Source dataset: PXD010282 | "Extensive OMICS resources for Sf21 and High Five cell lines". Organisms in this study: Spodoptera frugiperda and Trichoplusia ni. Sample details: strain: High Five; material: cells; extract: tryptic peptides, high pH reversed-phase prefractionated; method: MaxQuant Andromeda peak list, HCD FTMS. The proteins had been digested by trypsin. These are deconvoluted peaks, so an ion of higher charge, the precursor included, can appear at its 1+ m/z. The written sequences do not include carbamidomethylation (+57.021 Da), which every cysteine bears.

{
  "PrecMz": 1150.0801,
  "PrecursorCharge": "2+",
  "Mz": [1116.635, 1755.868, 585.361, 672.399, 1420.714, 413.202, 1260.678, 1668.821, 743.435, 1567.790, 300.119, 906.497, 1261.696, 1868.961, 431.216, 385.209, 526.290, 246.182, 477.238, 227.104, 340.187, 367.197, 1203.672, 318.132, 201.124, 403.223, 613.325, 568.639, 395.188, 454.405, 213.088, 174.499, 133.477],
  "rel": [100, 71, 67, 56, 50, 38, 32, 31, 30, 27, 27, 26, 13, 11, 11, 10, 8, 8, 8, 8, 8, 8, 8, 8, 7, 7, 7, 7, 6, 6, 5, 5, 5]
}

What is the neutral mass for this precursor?
(m/z − 1.00728) × 2 = 2298.146 Da.

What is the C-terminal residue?
Residue: lysine (K).

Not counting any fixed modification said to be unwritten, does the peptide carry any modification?
Nope.

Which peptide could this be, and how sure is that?
ETSLLSTFCGSPLYASPEIVK, 0.99

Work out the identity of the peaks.
internal SL at 201.124 | b2-H2O at 213.088 | internal PE at 227.104 | y2 at 246.182 | b3-H2O at 300.119 | b3 at 318.132 | internal PEI at 340.187 | a4 at 403.223 | b4-H2O at 413.202 | b4 at 431.216 | b5-H2O at 526.290 | y5 at 585.361 | b6-H2O at 613.325 | y6 at 672.399 | y7 at 743.435 | y8 at 906.497 | y10 at 1116.635 | y11 at 1203.672 | y12 at 1260.678 | y13 at 1420.714 | y14 at 1567.790 | y15 at 1668.821 | y16 at 1755.868 | y17 at 1868.961